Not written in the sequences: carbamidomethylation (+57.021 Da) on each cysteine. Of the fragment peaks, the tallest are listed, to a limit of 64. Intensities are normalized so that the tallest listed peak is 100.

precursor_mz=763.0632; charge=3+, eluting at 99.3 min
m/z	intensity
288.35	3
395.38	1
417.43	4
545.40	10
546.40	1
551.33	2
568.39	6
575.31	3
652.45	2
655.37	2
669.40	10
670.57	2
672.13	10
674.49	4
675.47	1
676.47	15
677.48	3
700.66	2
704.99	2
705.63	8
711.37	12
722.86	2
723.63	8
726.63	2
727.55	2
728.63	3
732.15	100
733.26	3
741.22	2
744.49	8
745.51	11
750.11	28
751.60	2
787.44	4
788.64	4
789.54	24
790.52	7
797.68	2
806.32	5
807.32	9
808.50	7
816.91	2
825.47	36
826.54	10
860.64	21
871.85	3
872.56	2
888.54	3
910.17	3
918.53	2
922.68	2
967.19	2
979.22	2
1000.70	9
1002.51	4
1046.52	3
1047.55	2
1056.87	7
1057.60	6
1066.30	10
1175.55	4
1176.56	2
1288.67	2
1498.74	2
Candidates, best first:
* GVPTNVSGIPESFNVLMQELR	0.99
Formula: C100H163N27O32S; Calculated monoisotopic mass: 2286.1678 Da; Bond coverage: 15 of 20; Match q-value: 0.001; Source protein: DNA-directed RNA polymerase subunit beta (rpoB, Q59191); Protein's organism: Borreliella burgdorferi; Measured neutral mass: 2286.168 Da; Residues whose order the peaks leave open: G1-V2, P3-N5, E11-S12, L20-R21
Marked peaks:
| m/z | ion |
|---|---|
| 732.15 | y12^2+ |
| 825.47 | b9 |
| 750.11 | b15^2+ |
| 789.54 | y6 |
| 860.64 | y15^2+ |
| 676.47 | y5 |
| 826.54 | b9 iso1 |
| 545.40 | y4 |
| 1066.30 | y19^2+ |
| 1000.70 | b19^2+ |
| 790.52 | y6 iso1 |
| 568.39 | b6 |
| 788.64 | y13^2+ |
| 1002.51 | y8 |
| 674.49 | y11-18^2+ |
| 417.43 | y3 |
| 677.48 | y5 iso1 |
| 575.31 | y9^2+ |
| 888.54 | y7 |
| 288.35 | y2 |
| 910.17 | y16^2+ |
| 1498.74 | b15 |
| 816.91 | y14^2+ |
| 700.66 | b14^2+ |
| 922.68 | b10 |
| 546.40 | y4 iso1 |

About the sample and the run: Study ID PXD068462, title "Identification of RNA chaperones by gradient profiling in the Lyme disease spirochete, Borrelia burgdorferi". Sample origin: Borreliella burgdorferi. Sample conditions: run type: fraction series; strain: B31-5A4; material: cell lysate; medium: BSK-II medium; extract: glycerol gradient 10-40% fraction; fraction: fraction 5. Proteins were proteolysed with trypsin. Spectra were recorded on LTQ Orbitrap Velos using CID fragmentation. The fragment scans are low resolution (about ±0.5 m/z).